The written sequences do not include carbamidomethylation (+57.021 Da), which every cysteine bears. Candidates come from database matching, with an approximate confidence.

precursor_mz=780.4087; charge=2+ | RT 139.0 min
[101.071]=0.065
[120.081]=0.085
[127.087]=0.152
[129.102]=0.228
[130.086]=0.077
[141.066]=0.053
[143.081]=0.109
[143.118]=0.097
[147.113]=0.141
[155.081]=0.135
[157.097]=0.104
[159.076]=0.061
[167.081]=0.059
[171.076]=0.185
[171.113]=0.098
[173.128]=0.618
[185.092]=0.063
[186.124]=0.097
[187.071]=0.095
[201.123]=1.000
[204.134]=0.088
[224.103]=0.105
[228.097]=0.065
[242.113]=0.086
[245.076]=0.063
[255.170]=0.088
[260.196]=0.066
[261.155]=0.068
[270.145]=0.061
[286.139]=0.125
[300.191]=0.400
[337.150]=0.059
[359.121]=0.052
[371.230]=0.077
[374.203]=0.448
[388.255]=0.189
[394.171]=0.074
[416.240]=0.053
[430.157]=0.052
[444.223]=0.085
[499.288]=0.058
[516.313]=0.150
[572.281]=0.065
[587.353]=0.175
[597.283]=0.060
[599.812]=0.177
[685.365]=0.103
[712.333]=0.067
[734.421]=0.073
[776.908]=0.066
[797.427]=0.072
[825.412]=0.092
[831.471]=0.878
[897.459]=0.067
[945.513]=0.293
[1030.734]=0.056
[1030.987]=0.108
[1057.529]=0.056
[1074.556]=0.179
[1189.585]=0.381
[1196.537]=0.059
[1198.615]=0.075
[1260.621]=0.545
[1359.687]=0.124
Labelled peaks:
* 147.113 = y1
* 260.196 = y2
* 388.255 = y4
* 516.313 = y5
* 587.353 = y6
* 734.421 = y7
* 831.471 = y8
* 416.240 = y8(2+)
* 945.513 = y9
* 1074.556 = y10
* 1189.585 = y11
* 1260.621 = y12
* 1359.687 = y13
* 201.123 = b2
* 300.191 = b3
* 371.230 = b4
* 129.102 = y1-H2O
* 130.086 = y1-NH3
* 499.288 = y5-NH3
* 1057.529 = y10-NH3
* 597.283 = b6-H2O
* 173.128 = a2
* 143.118 = VA-CO internal
* 159.076 = AD-CO internal
* 171.113 = VA internal
* 187.071 = AD internal
* 245.076 = DE internal
* 286.139 = VAD internal
* 359.121 = DEN internal
* 430.157 = ADEN internal
* 444.223 = PFAQ internal
* 572.281 = PFAQGA internal
* 101.071 = imm Q
* 120.081 = imm F
Candidate: SLVADENPFAQGALK (99%)
PTMs: none
Bonds covered: 12 of 14
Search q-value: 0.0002
Specificity: one end was not made by the enzyme

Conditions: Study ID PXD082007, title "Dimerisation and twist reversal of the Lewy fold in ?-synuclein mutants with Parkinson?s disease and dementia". Material from Homo sapiens was analysed. Sample conditions: material: brain; extract: sarkosyl-insoluble fraction; method: label-free LC-MS/MS, Q Exactive Plus. Protease: trypsin. Fragmented using HCD.